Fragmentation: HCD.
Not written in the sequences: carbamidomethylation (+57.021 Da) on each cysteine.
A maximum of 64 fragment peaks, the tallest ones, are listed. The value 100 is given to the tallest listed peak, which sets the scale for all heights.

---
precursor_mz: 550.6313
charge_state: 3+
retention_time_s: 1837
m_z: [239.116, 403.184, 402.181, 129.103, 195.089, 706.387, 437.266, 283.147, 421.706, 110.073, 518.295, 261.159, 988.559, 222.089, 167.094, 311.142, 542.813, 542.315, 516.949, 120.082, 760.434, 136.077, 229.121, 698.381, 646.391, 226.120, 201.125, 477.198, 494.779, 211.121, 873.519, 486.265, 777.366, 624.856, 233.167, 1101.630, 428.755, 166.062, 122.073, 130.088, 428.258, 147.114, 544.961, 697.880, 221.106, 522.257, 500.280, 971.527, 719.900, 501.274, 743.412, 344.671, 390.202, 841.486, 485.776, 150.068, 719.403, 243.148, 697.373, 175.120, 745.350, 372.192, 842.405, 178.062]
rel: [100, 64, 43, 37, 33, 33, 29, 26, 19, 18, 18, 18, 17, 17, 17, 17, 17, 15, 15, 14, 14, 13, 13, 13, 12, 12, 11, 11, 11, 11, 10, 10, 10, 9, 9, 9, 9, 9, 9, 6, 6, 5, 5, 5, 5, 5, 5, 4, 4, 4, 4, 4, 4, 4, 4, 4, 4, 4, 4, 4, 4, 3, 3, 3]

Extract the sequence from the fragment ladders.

The neutral mass of the precursor (m/z 550.6313, 3+) is 1648.872 Da.

Reading from the C-terminal end, the y series starts at water plus a proton (19.018):
y1 147.114: +128.096 = K
y2 261.159: +114.045 = N
y3 390.202: +129.043 = E
y4 518.295: +128.093 = K
y5 646.391: +128.096 = K
y6 760.434: +114.043 = N
y7 873.519: +113.085 = L/I
y8 988.559: +115.040 = D
y9 1101.630: +113.071 = L/I
Last y -> MH+ (whole peptide): 548.25 = a gap, not read here

b series, N-terminal end first, starting from the mass of a proton (1.007):
b2 239.116: +238.109 = a gap that fits H + T (order open)
b3 402.181: +163.065 = Y
b ion 777.366: +375.185 = a gap, not read here

The complement of y 1101.630 lies 147.08 from b 402.181: F

What the steps support is [238.109 Da]YFLDLNKKENK; they leave the rest open. Any L could be I.

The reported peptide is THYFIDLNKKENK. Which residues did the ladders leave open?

TH accounts for the 238.109 gap (calc. 238.107).
Total: 1648.857 Da calculated, 1648.872 Da from the precursor.

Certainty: secure, 99%
Interpreted peaks: 147.114 = y1, 261.159 = y2, 390.202 = y3, 518.295 = y4, 646.391 = y5, 760.434 = y6, 873.519 = y7, 437.266 = y7++, 988.559 = y8, 494.779 = y8++, 1101.630 = y9, 624.856 = y10++, 706.387 = y11++, 516.949 = y12+++, 239.116 = b2, 402.181 = b3, 777.366 = b6, 129.103 = y1-H2O, 130.088 = y1-NH3, 243.148 = y2-H2O, 372.192 = y3-H2O, 500.280 = y4-H2O, 501.274 = y4-NH3, 743.412 = y6-NH3, 428.258 = y7-H2O++, 428.755 = y7-NH3++, 971.527 = y8-NH3, 485.776 = y8-H2O++, 486.265 = y8-NH3++, 542.315 = y9-H2O++, 542.813 = y9-NH3++, 697.373 = y11-H2O++, 697.880 = y11-NH3++, 221.106 = b2-H2O, 211.121 = a2, 544.961 = parent-NH3+++, 201.125 = ID-CO internal, 229.121 = ID internal, 283.147 = YF-CO internal, 311.142 = YF internal, 110.073 = H immonium, 120.082 = F immonium, 136.077 = Y immonium